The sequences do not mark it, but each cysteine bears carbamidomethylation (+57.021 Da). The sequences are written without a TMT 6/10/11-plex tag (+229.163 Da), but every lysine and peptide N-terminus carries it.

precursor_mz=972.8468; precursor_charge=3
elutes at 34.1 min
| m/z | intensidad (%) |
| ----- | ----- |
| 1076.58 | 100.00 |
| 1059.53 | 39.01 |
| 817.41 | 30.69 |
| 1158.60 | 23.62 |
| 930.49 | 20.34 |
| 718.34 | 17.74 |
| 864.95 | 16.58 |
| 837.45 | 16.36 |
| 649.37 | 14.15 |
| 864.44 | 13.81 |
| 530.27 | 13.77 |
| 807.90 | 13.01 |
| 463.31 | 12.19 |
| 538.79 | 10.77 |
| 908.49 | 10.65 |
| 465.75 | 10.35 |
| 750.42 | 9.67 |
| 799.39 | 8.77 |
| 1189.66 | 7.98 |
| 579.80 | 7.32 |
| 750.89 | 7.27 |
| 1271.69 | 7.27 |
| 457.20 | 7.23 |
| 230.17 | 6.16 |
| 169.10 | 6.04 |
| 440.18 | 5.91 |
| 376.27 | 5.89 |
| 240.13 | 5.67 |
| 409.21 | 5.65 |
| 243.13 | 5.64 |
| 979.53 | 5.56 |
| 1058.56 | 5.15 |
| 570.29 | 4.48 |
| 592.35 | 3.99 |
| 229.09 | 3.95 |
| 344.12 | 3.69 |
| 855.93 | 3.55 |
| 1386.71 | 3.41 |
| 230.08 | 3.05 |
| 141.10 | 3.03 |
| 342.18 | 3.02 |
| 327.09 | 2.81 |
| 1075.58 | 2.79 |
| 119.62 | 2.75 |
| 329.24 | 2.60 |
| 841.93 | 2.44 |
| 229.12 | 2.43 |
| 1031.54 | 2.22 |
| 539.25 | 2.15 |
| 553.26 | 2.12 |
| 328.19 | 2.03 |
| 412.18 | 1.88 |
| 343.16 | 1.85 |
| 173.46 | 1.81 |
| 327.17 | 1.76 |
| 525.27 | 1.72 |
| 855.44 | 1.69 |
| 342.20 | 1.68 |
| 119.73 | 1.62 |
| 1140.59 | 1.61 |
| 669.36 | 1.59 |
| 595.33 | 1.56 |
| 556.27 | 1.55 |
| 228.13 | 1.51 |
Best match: VCNDVLEVLDNNLIPAASTGESK (confidence 0.99)
Formula: C119[13C]8H212N30[15N]2O43S
Calculated monoisotopic mass: 2915.5316 Da
Mass error: -4.5 ppm
Share of listed intensity explained: 77%
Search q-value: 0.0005
Measured neutral mass: 2915.519 Da
Fragment annotation:
141.10: int. PA-28
169.10: int. PA
228.13: int. NL
229.09: int. NN
229.12: int. EV
230.08: int. ND
230.17: whole tag
240.13: int. PAA
243.13: int. LE
327.17: int. PAAS
328.19: int. DVL
329.24: b1
342.18: int. NNL
342.20: int. VLE
343.16: int. LDN
344.12: int. DNN
376.27: y1
457.20: int. LDNN
463.31: y2
538.79: y9^2
592.35: y3
595.33: y10^2
649.37: y4
718.34: b4
750.42: y5
799.39: b5-18
817.41: b5
837.45: y6
908.49: y7
930.49: b6
979.53: y8
1031.54: a7
1058.56: y9-18
1059.53: b7
1076.58: y9
1140.59: b8-18
1158.60: b8
1189.66: y10
1271.69: b9
1386.71: b10

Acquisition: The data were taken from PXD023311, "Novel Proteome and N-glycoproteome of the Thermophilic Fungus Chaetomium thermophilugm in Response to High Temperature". The sample was obtained from Thermochaetoides thermophila. Sample conditions: strain: CGMCC 3.17990; material: mycelium; medium: CCM medium; time: 3 days growth; temperature: 30, 50 and 55 °C mixed in one TMT set; fraction: 16. The digesting enzyme was trypsin. Instrument and fragmentation method: Q Exactive Plus, HCD.